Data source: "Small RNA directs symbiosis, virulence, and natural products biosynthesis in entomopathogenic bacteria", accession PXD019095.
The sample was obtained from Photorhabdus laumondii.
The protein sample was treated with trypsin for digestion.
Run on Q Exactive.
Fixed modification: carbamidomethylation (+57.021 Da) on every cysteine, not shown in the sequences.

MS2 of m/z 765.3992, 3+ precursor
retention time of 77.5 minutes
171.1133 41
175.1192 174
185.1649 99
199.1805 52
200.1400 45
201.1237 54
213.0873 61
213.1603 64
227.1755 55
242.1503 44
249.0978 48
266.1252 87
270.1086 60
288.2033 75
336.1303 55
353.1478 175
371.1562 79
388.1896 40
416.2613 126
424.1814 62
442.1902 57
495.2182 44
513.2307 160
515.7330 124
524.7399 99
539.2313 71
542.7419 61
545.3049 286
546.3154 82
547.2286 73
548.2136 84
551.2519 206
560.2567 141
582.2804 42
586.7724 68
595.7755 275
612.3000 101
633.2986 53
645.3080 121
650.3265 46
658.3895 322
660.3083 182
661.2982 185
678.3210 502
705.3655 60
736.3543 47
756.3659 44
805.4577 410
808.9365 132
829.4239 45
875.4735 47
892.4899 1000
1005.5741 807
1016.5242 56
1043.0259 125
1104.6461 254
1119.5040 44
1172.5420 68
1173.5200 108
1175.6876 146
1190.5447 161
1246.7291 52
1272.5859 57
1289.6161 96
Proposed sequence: QHSPDIPDGTAAVISFLEQLR
Certainty: 99%
Runners-up: none
Formula: C101H160N28O33
Calculated mass: 2293.1703 Da
Share of listed intensity explained: 86%
Cleavages seen: 14 of 20
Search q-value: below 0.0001
Source protein: Polyketide cyclase (GPY51_03975, A0A6L9JJG7)
Location: 167-187
Organism: Photorhabdus laumondii
Neutral mass: 2293.176 Da
Order taken from the database: Q1-H2, S3-I6, D8-T10
What each peak is:
171.1133 → int(AV)
175.1192 → y1
185.1649 → int(VI-CO)
201.1237 → int(IS)
213.0873 → int(PD)
213.1603 → int(VI)
242.1503 → int(QL)
249.0978 → b2-NH3
266.1252 → b2
270.1086 → int(PDG)
288.2033 → y2
336.1303 → b3-NH3
371.1562 → int(PDGT)
388.1896 → b7(2+)
416.2613 → y3
442.1902 → int(PDGTA)
513.2307 → int(PDGTAA)
515.7330 → b10-H2O(2+)
524.7399 → b10(2+)
545.3049 → y4
546.3154 → y4 13C
547.2286 → b5-H2O
548.2136 → b5-NH3
551.2519 → b11-H2O(2+)
560.2567 → b11(2+)
586.7724 → b12-H2O(2+)
595.7755 → b12(2+)
645.3080 → b13(2+)
650.3265 → a6
658.3895 → y5
660.3083 → b6-H2O
661.2982 → b6-NH3
678.3210 → b6
805.4577 → y6
808.9365 → y15(2+)
892.4899 → y7
1005.5741 → y8
1104.6461 → y9
1119.5040 → b11
1172.5420 → b12-H2O
1173.5200 → b12-NH3
1175.6876 → y10
1190.5447 → b12
1246.7291 → y11
1272.5859 → b13-NH3
1289.6161 → b13